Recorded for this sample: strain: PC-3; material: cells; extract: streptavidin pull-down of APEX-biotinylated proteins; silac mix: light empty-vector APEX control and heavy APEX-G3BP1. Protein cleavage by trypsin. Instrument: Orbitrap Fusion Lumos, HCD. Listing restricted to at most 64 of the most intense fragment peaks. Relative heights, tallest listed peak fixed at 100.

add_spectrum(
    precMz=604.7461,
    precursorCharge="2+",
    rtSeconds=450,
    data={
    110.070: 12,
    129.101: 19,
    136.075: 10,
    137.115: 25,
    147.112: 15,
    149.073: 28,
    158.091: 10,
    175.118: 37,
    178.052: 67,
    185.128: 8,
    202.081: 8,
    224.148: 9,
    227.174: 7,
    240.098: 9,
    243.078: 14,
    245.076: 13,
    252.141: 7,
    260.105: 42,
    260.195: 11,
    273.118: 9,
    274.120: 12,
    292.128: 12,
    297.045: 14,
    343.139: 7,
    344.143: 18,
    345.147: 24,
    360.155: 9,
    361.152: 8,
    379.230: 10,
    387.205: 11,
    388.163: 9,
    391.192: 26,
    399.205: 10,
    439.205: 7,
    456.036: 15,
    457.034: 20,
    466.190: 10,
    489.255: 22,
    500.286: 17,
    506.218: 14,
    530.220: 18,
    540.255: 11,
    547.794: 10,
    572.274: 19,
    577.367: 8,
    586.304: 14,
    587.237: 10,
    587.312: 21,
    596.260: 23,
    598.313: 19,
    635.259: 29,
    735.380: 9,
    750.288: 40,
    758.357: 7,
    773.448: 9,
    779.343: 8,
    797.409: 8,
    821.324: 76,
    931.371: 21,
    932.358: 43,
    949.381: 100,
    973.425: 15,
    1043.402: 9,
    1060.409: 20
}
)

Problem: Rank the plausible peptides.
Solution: MQQADEDSER (0.99)

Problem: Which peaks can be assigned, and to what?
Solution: y1 = 175.118 | y3 = 391.192 | y4 = 506.218 | y5 = 635.259 | y6 = 750.288 | y7 = 821.324 | y8 = 949.381 | b2 = 260.105 | b3 = 388.163 | y1-NH3 = 158.091 | y8-H2O = 931.371 | y8-NH3 = 932.358 | y8-H2O^2+ = 466.190 | y9-NH3 = 1060.409 | y9-H2O^2+ = 530.220 | b2-NH3 = 243.078 | internal DE = 245.076

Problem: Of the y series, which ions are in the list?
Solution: y1, y3, y4, y5, y6, y7 and y8.

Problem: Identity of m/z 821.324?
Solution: The annotation at m/z 821.324 is y7, which stands for the last 7 residues (ADEDSER), charge 1+.